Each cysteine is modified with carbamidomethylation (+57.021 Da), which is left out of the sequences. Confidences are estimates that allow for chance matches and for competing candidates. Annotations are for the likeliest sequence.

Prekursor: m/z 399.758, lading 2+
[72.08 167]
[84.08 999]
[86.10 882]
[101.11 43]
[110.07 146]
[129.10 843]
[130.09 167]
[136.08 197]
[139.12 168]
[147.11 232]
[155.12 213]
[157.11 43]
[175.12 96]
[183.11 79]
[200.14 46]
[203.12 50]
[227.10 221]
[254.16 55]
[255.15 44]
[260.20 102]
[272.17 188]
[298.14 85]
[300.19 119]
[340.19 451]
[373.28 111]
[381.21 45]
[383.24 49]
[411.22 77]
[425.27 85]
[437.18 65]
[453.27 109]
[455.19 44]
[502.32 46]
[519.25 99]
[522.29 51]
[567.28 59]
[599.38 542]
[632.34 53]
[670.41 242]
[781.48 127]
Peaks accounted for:
84.08	immonium K-NH3
86.10	immonium L/I
129.10	y1-H2O
599.38	y5
340.19	PEL internal
670.41	y6
147.11	y1
130.09	y1-NH3
300.19	y5++
373.28	y3
453.27	PELL internal
260.20	y2
298.14	APE internal
183.11	b2-NH3
411.22	APEL internal
522.29	b5-NH3
502.32	y4
200.14	b2
101.11	a1
Top hit: KAPELLK
Conf.: 0.99
PTMs: none
Elemental formula: C37H67N9O10
Calculated mass: 797.5011 Da
Backbone bonds with an ion: 6 of 6
Residues the ladder does not order: none

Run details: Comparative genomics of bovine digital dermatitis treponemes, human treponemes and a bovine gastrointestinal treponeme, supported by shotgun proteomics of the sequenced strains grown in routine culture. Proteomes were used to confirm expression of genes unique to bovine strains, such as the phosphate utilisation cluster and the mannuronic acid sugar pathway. Conditions of this sample: organism: Treponema phagedenis; material: cell pellet. Protein cleavage by trypsin. Which instrument? Q Exactive.